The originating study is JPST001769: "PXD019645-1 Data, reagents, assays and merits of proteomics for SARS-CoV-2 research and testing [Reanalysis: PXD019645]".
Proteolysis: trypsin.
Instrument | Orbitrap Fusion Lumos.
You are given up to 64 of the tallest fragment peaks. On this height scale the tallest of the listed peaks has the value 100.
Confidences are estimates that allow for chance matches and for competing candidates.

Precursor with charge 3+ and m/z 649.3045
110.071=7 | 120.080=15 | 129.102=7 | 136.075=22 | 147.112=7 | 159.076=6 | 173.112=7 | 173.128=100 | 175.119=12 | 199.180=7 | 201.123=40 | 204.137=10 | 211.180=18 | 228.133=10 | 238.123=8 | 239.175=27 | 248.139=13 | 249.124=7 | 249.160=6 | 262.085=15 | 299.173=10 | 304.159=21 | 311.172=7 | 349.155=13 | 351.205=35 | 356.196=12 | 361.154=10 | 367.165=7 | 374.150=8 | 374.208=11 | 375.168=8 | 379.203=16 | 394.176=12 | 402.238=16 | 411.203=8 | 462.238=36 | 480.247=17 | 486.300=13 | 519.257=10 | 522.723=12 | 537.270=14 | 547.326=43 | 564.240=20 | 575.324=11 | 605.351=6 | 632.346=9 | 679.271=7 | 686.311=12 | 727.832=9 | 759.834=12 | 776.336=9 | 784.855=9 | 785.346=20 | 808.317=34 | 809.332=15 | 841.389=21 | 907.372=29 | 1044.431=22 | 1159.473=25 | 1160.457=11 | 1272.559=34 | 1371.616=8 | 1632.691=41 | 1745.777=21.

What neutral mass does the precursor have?
1944.892 Da, obtained as 3 × (m/z − 1.00728).

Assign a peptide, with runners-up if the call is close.
SLINM[Oxidation]VLDHVEDMEER
Confidence in the match: 0.99
Next best: -

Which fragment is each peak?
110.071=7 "immonium H" | 120.080=15 "n/a" | 129.102=7 "n/a" | 136.075=22 "n/a" | 147.112=7 "n/a" | 159.076=6 "n/a" | 173.112=7 "n/a" | 173.128=100 "a2+" | 175.119=12 "y1+" | 199.180=7 "n/a" | 201.123=40 "b2+" | 204.137=10 "n/a" | 211.180=18 "n/a" | 228.133=10 "int IN" | 238.123=8 "n/a" | 239.175=27 "n/a" | 248.139=13 "n/a" | 249.124=7 "n/a" | 249.160=6 "n/a" | 262.085=15 "int NM[Oxidation]" | 299.173=10 "n/a" | 304.159=21 "y2+" | 311.172=7 "n/a" | 349.155=13 "n/a" | 351.205=35 "n/a" | 356.196=12 "n/a" | 361.154=10 "int NM[Oxidation]V" | 367.165=7 "n/a" | 374.150=8 "n/a" | 374.208=11 "n/a" | 375.168=8 "int INM[Oxidation]" | 379.203=16 "n/a" | 394.176=12 "n/a" | 402.238=16 "n/a" | 411.203=8 "n/a" | 462.238=36 "n/a" | 480.247=17 "n/a" | 486.300=13 "n/a" | 519.257=10 "n/a" | 522.723=12 "y8++" | 537.270=14 "n/a" | 547.326=43 "n/a" | 564.240=20 "y4+" | 575.324=11 "n/a" | 605.351=6 "n/a" | 632.346=9 "n/a" | 679.271=7 "y5+" | 686.311=12 "y11++" | 727.832=9 "y12-CH4SO++" | 759.834=12 "y12++" | 776.336=9 "n/a" | 784.855=9 "n/a" | 785.346=20 "n/a" | 808.317=34 "y6+" | 809.332=15 "n/a" | 841.389=21 "n/a" | 907.372=29 "y7+" | 1044.431=22 "y8+" | 1159.473=25 "y9+" | 1160.457=11 "n/a" | 1272.559=34 "y10+" | 1371.616=8 "y11+" | 1632.691=41 "y13+" | 1745.777=21 "y14+".

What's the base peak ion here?
The peak at m/z 173.128 comes from a2+, that is, the first 2 residues (SL), charge 1+, minus CO.

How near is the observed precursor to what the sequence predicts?
Since the calculated m/z is 649.3046, the error works out to -0.2 ppm.

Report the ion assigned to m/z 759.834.
At m/z 759.834: y12++, corresponding to the last 12 residues (MVLDHVEDMEER), charge 2+.

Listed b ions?
b2.